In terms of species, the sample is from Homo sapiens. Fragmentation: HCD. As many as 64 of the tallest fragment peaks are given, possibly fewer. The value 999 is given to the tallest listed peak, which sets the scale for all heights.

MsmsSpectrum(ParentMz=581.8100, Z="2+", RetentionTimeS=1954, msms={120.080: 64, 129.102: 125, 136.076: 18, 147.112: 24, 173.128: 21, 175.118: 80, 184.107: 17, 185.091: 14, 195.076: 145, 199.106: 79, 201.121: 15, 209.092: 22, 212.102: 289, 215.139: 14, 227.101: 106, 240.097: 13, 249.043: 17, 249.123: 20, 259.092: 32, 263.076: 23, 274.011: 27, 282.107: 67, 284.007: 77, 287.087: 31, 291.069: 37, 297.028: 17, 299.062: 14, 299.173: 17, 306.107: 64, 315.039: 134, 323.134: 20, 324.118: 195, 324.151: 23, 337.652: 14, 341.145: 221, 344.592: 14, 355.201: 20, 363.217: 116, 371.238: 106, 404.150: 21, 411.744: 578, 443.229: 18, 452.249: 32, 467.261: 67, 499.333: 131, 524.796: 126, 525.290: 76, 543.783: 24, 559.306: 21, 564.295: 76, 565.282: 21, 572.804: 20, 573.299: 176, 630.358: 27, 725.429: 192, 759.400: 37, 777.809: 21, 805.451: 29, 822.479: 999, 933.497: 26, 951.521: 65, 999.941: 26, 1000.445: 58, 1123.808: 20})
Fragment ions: 175.12: y(1), 184.11: a(2), 195.08: b(2)-NH3, 199.11: internal PE-CO, 209.09: internal PE-H2O, 212.10: b(2), 227.10: internal PE, 323.13: b(3)-H2O, 324.12: b(3)-NH3, 324.15: internal PEP, 341.15: b(3), 363.22: y(6)²⁺, 371.24: y(3), 411.74: y(7)²⁺, 452.25: internal PPEK, 467.26: y(8)-H2O²⁺, 499.33: y(4), 524.80: y(9)²⁺, 572.80: p-H2O²⁺, 573.30: p-NH3²⁺, 725.43: y(6), 805.45: y(7)-NH3, 822.48: y(7), 951.52: y(8)
Likeliest peptide: NPEPPEKPVR
Probability correct: 0.90
Elemental formula: C51H83N15O16
Share of listed intensity explained: 73%
Protein: Bridging integrator 2 (BIN2, Q9UBW5)
Position in protein: 468-477
Protein's organism: Homo sapiens
Measured neutral mass: 1161.605 Da